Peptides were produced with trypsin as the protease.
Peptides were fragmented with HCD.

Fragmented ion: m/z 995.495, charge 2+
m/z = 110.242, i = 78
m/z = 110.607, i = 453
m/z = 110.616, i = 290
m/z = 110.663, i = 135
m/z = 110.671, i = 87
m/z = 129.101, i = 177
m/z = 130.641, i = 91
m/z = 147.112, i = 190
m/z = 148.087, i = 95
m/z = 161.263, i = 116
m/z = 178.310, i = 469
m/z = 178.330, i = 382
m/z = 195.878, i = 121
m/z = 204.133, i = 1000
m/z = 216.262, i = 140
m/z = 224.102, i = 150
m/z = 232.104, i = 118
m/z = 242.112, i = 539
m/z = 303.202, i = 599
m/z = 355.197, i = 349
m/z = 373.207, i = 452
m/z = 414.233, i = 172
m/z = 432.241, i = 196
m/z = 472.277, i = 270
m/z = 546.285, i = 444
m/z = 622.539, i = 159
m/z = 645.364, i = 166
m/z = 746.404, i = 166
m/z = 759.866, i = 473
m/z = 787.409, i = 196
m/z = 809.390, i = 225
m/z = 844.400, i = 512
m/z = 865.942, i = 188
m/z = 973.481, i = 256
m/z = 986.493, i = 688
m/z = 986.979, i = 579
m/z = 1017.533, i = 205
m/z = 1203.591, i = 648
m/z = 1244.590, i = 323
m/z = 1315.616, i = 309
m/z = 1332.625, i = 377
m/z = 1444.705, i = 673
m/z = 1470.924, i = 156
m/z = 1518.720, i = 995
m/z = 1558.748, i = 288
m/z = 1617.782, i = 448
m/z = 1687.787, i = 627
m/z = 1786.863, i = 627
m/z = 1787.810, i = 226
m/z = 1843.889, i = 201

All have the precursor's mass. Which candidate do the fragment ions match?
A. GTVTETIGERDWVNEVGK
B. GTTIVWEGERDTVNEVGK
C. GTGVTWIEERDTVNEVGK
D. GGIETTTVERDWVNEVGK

(B)

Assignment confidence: very strong, 99%
Ion assignments:
| m/z | ion |
|---|---|
| 147.11 | y1 +K |
| 204.13 | y2 +G |
| 303.20 | y3 +V |
| 432.24 | y4 +E |
| 546.29 | y5 +N |
| 645.36 | y6 +V |
| 746.40 | y7 +T |
| 1017.53 | y9 +RD |
| 1203.59 | y11 +GE |
| 1332.63 | y12 +E |
| 1518.72 | y13 +W |
| 759.87 | y13 2+ |
| 1617.78 | y14 +V |
| 809.39 | y14 2+ |
| 865.94 | y15 2+ +I |
| 373.21 | b4 |
| 472.28 | b5 +V |
| 787.41 | b7 +WE |
| 973.48 | b9 +GE |
| 1244.59 | b11 +RD |
| 1444.71 | b13 +TV |
| 1558.75 | b14 +N |
| 1687.79 | b15 +E |
| 844.40 | b15 2+ |
| 1786.86 | b16 +V |
| 1843.89 | b17 +G |
| 129.10 | y1-H2O |
| 414.23 | y4-H2O |
| 1315.62 | y12-NH3 |
| 242.11 | b3-H2O |
| 355.20 | b4-H2O |
| 986.49 | precursor-H2O 2+ |
| 986.98 | precursor-NH3 2+ |